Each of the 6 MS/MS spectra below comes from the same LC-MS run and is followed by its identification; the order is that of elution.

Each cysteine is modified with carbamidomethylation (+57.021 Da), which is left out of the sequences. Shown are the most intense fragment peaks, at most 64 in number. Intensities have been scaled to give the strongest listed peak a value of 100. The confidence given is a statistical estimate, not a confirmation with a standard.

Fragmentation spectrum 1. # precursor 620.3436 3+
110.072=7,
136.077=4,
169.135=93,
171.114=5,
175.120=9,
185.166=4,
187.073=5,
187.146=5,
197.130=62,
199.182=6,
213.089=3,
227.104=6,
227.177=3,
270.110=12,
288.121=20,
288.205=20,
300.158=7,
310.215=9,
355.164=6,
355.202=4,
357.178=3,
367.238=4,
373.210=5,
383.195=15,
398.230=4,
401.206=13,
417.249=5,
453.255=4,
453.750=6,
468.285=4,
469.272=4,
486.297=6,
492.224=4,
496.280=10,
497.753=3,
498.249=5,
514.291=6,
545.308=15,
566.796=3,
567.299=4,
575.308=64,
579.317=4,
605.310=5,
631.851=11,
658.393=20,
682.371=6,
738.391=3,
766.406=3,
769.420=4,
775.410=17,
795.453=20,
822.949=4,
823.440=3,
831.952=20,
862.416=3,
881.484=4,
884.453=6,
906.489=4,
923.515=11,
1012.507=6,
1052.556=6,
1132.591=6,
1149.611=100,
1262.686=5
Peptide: PVLGETLPEQHLQELR
How sure: almost certain, 99%
Precursor error: +7.6 ppm
Backbone bonds with an ion: 15 of 15
From protein: tRNA wybutosine-synthesizing protein 2 homolog (TRMT12, Q53H54)
Precursor neutral mass: 1858.009 Da
Fragment ions:
110.072=7 imm. H,
136.077=4 ?,
169.135=93 a(2)+,
171.114=5 LG internal,
175.120=9 y(1)+,
185.166=4 ?,
187.073=5 GE internal,
187.146=5 ?,
197.130=62 b(2)+,
199.182=6 ?,
213.089=3 ?,
227.104=6 PE internal,
227.177=3 ?,
270.110=12 GET-H2O internal,
288.121=20 GET internal,
288.205=20 y(2)+,
300.158=7 LGE internal,
310.215=9 b(3)+,
355.164=6 PEQ internal,
355.202=4 ?,
357.178=3 ?,
367.238=4 b(4)+,
373.210=5 ?,
383.195=15 ?,
398.230=4 y(6)++,
401.206=13 LGET internal,
417.249=5 y(3)+,
453.255=4 y(7)-H2O++,
453.750=6 y(7)-NH3++,
468.285=4 a(5)+,
469.272=4 ?,
486.297=6 ?,
492.224=4 PEQH internal,
496.280=10 b(5)+,
497.753=3 ?,
498.249=5 ?,
514.291=6 ?,
545.308=15 y(4)+,
566.796=3 y(9)-NH3++,
567.299=4 y(9)-NH3++ isotope,
575.308=64 y(9)++,
579.317=4 b(6)-H2O+,
605.310=5 PEQHL internal,
631.851=11 y(10)++,
658.393=20 y(5)+,
682.371=6 y(11)++,
738.391=3 y(12)-NH3++,
766.406=3 y(13)-H2O++,
769.420=4 ?,
775.410=17 y(13)++,
795.453=20 y(6)+,
822.949=4 y(14)-H2O++,
823.440=3 y(14)-NH3++,
831.952=20 y(14)++,
862.416=3 ?,
881.484=4 y(15)++,
884.453=6 ?,
906.489=4 y(7)-NH3+,
923.515=11 y(7)+,
1012.507=6 ?,
1052.556=6 y(8)+,
1132.591=6 y(9)-NH3+,
1149.611=100 y(9)+,
1262.686=5 y(10)+

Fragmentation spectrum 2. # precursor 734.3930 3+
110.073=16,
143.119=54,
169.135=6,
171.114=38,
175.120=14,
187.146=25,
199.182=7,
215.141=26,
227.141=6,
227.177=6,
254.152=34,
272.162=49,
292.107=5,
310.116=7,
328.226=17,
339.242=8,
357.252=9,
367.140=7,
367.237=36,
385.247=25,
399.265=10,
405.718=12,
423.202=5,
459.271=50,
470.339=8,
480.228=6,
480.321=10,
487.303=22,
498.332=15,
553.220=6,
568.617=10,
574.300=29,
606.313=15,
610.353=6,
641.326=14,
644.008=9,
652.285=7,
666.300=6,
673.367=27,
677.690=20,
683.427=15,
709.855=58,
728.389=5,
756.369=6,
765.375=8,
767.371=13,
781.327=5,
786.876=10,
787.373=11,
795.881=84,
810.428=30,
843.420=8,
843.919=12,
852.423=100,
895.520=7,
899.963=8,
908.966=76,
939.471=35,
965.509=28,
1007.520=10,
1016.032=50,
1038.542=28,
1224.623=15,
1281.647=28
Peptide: AVTLLLGDHGWVEHVDNGIR
How sure: almost certain, 99%
Precursor error: +8.3 ppm
Backbone bonds with an ion: 16 of 19
From protein: tRNA wybutosine-synthesizing protein 2 homolog (TRMT12, Q53H54)
Precursor neutral mass: 2200.157 Da
Fragment ions:
110.073=16 imm. H,
143.119=54 a(2)+,
169.135=6 ?,
171.114=38 b(2)+,
175.120=14 y(1)+,
187.146=25 TL-CO internal,
199.182=7 LL-CO internal,
215.141=26 TL internal,
227.141=6 ?,
227.177=6 LL internal,
254.152=34 b(3)-H2O+,
272.162=49 b(3)+,
292.107=5 ?,
310.116=7 GDH internal,
328.226=17 TLL internal,
339.242=8 ?,
357.252=9 a(4)+,
367.140=7 GDHG internal,
367.237=36 b(4)-H2O+,
385.247=25 b(4)+,
399.265=10 ?,
405.718=12 y(7)++,
423.202=5 LGDH internal,
459.271=50 y(4)+,
470.339=8 a(5)+,
480.228=6 ?,
480.321=10 b(5)-H2O+,
487.303=22 ?,
498.332=15 b(5)+,
553.220=6 ?,
568.617=10 ?,
574.300=29 y(5)+,
606.313=15 ?,
610.353=6 ?,
641.326=14 y(11)++,
644.008=9 y(17)+++,
652.285=7 ?,
666.300=6 ?,
673.367=27 y(6)+,
677.690=20 y(18)+++,
683.427=15 ?,
709.855=58 y(12)++,
728.389=5 prec-H2O+++,
756.369=6 ?,
765.375=8 ?,
767.371=13 y(13)++,
781.327=5 ?,
786.876=10 y(14)-H2O++,
787.373=11 y(14)-NH3++,
795.881=84 y(14)++,
810.428=30 y(7)+,
843.420=8 y(15)-H2O++,
843.919=12 y(15)-H2O++ isotope,
852.423=100 y(15)++,
895.520=7 ?,
899.963=8 y(16)-H2O++,
908.966=76 y(16)++,
939.471=35 y(8)+,
965.509=28 y(17)++,
1007.520=10 y(18)-NH3++,
1016.032=50 y(18)++,
1038.542=28 y(9)+,
1224.623=15 y(10)+,
1281.647=28 y(11)+

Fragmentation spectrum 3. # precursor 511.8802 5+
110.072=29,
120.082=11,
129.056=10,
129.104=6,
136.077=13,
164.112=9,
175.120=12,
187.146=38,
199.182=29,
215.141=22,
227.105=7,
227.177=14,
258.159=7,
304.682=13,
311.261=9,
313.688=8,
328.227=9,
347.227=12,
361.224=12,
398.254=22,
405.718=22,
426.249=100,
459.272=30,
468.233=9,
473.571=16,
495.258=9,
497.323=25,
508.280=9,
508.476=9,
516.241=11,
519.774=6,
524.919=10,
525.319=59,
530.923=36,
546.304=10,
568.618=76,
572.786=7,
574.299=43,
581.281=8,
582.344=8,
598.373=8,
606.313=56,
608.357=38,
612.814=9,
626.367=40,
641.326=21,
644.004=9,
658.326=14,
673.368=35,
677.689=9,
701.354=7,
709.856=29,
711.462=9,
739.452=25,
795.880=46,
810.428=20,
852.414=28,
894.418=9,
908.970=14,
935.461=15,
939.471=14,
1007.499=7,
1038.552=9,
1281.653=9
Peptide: RTPAVTLLLGDHGWVEHVDNGIR
How sure: almost certain, 99%
Precursor error: +9.4 ppm
Backbone bonds with an ion: 17 of 22
From protein: tRNA wybutosine-synthesizing protein 2 homolog (TRMT12, Q53H54)
Precursor neutral mass: 2554.365 Da
Fragment ions:
110.072=29 imm. H,
120.082=11 ?,
129.056=10 ?,
129.104=6 ?,
136.077=13 ?,
164.112=9 ?,
175.120=12 y(1)+,
187.146=38 TL-CO internal,
199.182=29 LL-CO internal,
215.141=22 TL internal,
227.105=7 ?,
227.177=14 LL internal,
258.159=7 b(2)+,
304.682=13 b(6)-H2O++,
311.261=9 ?,
313.688=8 b(6)++,
328.227=9 TLL internal,
347.227=12 ?,
361.224=12 b(7)-H2O++,
398.254=22 a(4)+,
405.718=22 y(7)++,
426.249=100 b(4)+,
459.272=30 y(4)+,
468.233=9 ?,
473.571=16 y(12)+++,
495.258=9 ?,
497.323=25 a(5)+,
508.280=9 prec-H2O^5,
508.476=9 prec-NH3^5,
516.241=11 ?,
519.774=6 y(9)++,
524.919=10 ?,
525.319=59 b(5)+,
530.923=36 y(14)+++,
546.304=10 ?,
568.618=76 y(15)+++,
572.786=7 ?,
574.299=43 y(5)+,
581.281=8 ?,
582.344=8 ?,
598.373=8 a(6)+,
606.313=56 y(16)+++,
608.357=38 b(6)-H2O+,
612.814=9 y(10)++,
626.367=40 b(6)+,
641.326=21 y(11)++,
644.004=9 y(17)+++,
658.326=14 ?,
673.368=35 y(6)+,
677.689=9 y(18)+++,
701.354=7 ?,
709.856=29 y(12)++,
711.462=9 ?,
739.452=25 b(7)+,
795.880=46 y(14)++,
810.428=20 y(7)+,
852.414=28 ?,
894.418=9 ?,
908.970=14 y(16)++,
935.461=15 ?,
939.471=14 y(8)+,
1007.499=7 ?,
1038.552=9 ?,
1281.653=9 y(11)+

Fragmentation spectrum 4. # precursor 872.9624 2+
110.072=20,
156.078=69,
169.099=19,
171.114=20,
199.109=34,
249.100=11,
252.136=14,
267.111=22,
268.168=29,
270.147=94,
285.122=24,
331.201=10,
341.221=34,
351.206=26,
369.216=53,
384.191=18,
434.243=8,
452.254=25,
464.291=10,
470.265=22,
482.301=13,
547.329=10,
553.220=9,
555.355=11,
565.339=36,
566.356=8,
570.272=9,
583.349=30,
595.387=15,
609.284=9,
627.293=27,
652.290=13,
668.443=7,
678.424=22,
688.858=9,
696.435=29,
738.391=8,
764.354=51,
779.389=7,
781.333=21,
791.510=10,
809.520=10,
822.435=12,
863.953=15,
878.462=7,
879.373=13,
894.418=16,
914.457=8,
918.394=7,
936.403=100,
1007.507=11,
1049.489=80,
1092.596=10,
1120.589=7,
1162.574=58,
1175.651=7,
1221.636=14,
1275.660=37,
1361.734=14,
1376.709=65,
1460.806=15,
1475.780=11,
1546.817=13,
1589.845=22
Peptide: TPAVTLLLGDHGWVEH
How sure: almost certain, 99%
Precursor error: +9.1 ppm
Backbone bonds with an ion: 15 of 15
From protein: tRNA wybutosine-synthesizing protein 2 homolog (TRMT12, Q53H54)
Precursor neutral mass: 1743.910 Da
Fragment ions:
110.072=20 imm. H,
156.078=69 y(1)+,
169.099=19 PA internal,
171.114=20 a(2)+,
199.109=34 b(2)+,
249.100=11 ?,
252.136=14 b(3)-H2O+,
267.111=22 y(2)-H2O+,
268.168=29 PAV internal,
270.147=94 b(3)+,
285.122=24 y(2)+,
331.201=10 ?,
341.221=34 a(4)+,
351.206=26 b(4)-H2O+,
369.216=53 b(4)+,
384.191=18 y(3)+,
434.243=8 ?,
452.254=25 b(5)-H2O+,
464.291=10 ?,
470.265=22 b(5)+,
482.301=13 PAVTL internal,
547.329=10 ?,
553.220=9 ?,
555.355=11 a(6)+,
565.339=36 b(6)-H2O+,
566.356=8 ?,
570.272=9 y(4)+,
583.349=30 b(6)+,
595.387=15 PAVTLL internal,
609.284=9 y(5)-H2O+,
627.293=27 y(5)+,
652.290=13 ?,
668.443=7 a(7)+,
678.424=22 b(7)-H2O+,
688.858=9 y(12)++,
696.435=29 b(7)+,
738.391=8 y(13)++,
764.354=51 y(6)+,
779.389=7 ?,
781.333=21 ?,
791.510=10 b(8)-H2O+,
809.520=10 b(8)+,
822.435=12 y(15)++,
863.953=15 prec-H2O++,
878.462=7 ?,
879.373=13 y(7)+,
894.418=16 ?,
914.457=8 ?,
918.394=7 y(8)-H2O+,
936.403=100 y(8)+,
1007.507=11 ?,
1049.489=80 y(9)+,
1092.596=10 ?,
1120.589=7 ?,
1162.574=58 y(10)+,
1175.651=7 b(12)+,
1221.636=14 ?,
1275.660=37 y(11)+,
1361.734=14 b(13)+,
1376.709=65 y(12)+,
1460.806=15 b(14)+,
1475.780=11 y(13)+,
1546.817=13 y(14)+,
1589.845=22 b(15)+

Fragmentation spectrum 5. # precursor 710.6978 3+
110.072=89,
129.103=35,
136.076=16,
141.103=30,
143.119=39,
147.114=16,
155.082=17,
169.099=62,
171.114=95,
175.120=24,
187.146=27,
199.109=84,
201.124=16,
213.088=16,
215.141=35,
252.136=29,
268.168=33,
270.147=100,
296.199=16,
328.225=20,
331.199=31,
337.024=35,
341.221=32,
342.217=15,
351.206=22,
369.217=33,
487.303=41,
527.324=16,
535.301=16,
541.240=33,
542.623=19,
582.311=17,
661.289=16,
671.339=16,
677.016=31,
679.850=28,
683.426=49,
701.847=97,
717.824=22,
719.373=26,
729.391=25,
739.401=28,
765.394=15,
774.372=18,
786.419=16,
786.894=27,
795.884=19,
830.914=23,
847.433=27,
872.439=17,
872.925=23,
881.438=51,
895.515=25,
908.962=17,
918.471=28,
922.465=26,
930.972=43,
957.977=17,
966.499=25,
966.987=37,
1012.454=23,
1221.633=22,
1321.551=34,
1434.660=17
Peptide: TPAVTLLLGDHGWVEHVDNG
How sure: highly likely, 90%
Precursor error: +8.2 ppm
Backbone bonds with an ion: 10 of 19
From protein: tRNA wybutosine-synthesizing protein 2 homolog (TRMT12, Q53H54)
Precursor neutral mass: 2129.072 Da
Fragment ions:
110.072=89 imm. H,
129.103=35 ?,
136.076=16 ?,
141.103=30 PA-CO internal,
143.119=39 ?,
147.114=16 ?,
155.082=17 ?,
169.099=62 PA internal,
171.114=95 a(2)+,
175.120=24 ?,
187.146=27 TL-CO internal,
199.109=84 b(2)+,
201.124=16 VT internal,
213.088=16 ?,
215.141=35 TL internal,
252.136=29 b(3)-H2O+,
268.168=33 PAV internal,
270.147=100 b(3)+,
296.199=16 ?,
328.225=20 TLL internal,
331.199=31 ?,
337.024=35 ?,
341.221=32 a(4)+,
342.217=15 ?,
351.206=22 b(4)-H2O+,
369.217=33 b(4)+,
487.303=41 ?,
527.324=16 ?,
535.301=16 ?,
541.240=33 y(5)+,
542.623=19 ?,
582.311=17 ?,
661.289=16 y(12)++,
671.339=16 ?,
677.016=31 y(19)+++,
679.850=28 ?,
683.426=49 ?,
701.847=97 ?,
717.824=22 y(13)++,
719.373=26 ?,
729.391=25 ?,
739.401=28 ?,
765.394=15 ?,
774.372=18 y(14)++,
786.419=16 b(15)-H2O++,
786.894=27 ?,
795.884=19 ?,
830.914=23 y(15)++,
847.433=27 ?,
872.439=17 y(16)-H2O++,
872.925=23 y(16)-NH3++,
881.438=51 y(16)++,
895.515=25 ?,
908.962=17 ?,
918.471=28 ?,
922.465=26 y(17)-NH3++,
930.972=43 y(17)++,
957.977=17 y(18)-NH3++,
966.499=25 y(18)++,
966.987=37 ?,
1012.454=23 y(9)+,
1221.633=22 ?,
1321.551=34 ?,
1434.660=17 y(13)+

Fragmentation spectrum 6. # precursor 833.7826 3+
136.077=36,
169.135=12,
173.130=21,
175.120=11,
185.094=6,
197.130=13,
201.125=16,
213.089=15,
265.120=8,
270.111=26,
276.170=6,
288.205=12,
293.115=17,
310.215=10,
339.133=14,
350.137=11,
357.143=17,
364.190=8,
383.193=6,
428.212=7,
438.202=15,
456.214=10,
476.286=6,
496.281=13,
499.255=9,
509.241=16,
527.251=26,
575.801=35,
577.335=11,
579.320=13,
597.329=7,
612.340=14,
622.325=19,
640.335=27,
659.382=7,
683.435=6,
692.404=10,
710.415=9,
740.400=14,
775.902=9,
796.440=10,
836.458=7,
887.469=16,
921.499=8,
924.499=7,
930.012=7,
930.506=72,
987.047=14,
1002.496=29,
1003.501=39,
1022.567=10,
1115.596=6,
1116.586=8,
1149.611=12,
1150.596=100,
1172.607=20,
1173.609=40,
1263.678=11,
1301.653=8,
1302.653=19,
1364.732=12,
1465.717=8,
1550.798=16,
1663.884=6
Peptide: PDGSVALPVLGETLPEQHLQ(+0.98)ELR
How sure: almost certain, 99%
Precursor error: +9.7 ppm
Backbone bonds with an ion: 16 of 22
From protein: tRNA wybutosine-synthesizing protein 2 homolog (TRMT12, Q53H54)
Precursor neutral mass: 2498.326 Da
Fragment ions:
136.077=36 ?,
169.135=12 PV-CO internal,
173.130=21 ?,
175.120=11 y(1)+,
185.094=6 a(2)+,
197.130=13 PV internal,
201.125=16 ?,
213.089=15 b(2)+,
265.120=8 ?,
270.111=26 b(3)+,
276.170=6 ?,
288.205=12 y(2)+,
293.115=17 ?,
310.215=10 LPV internal,
339.133=14 b(4)-H2O+,
350.137=11 ?,
357.143=17 b(4)+,
364.190=8 ?,
383.193=6 ?,
428.212=7 ?,
438.202=15 b(5)-H2O+,
456.214=10 b(5)+,
476.286=6 ?,
496.281=13 PVLGE internal,
499.255=9 a(6)+,
509.241=16 b(6)-H2O+,
527.251=26 b(6)+,
575.801=35 y(9)++,
577.335=11 ?,
579.320=13 ?,
597.329=7 PVLGET internal,
612.340=14 a(7)+,
622.325=19 b(7)-H2O+,
640.335=27 b(7)+,
659.382=7 y(5)+,
683.435=6 ?,
692.404=10 ?,
710.415=9 ?,
740.400=14 ?,
775.902=9 y(13)++,
796.440=10 y(6)+,
836.458=7 b(9)+,
887.469=16 ?,
921.499=8 y(16)-H2O++,
924.499=7 y(7)+,
930.012=7 ?,
930.506=72 y(16)++,
987.047=14 y(17)++,
1002.496=29 ?,
1003.501=39 ?,
1022.567=10 y(18)++,
1115.596=6 ?,
1116.586=8 ?,
1149.611=12 ?,
1150.596=100 y(9)+,
1172.607=20 ?,
1173.609=40 ?,
1263.678=11 y(10)+,
1301.653=8 ?,
1302.653=19 ?,
1364.732=12 y(11)+,
1465.717=8 ?,
1550.798=16 y(13)+,
1663.884=6 y(14)+

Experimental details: The origin of the sample is Homo sapiens. These are HCD spectra.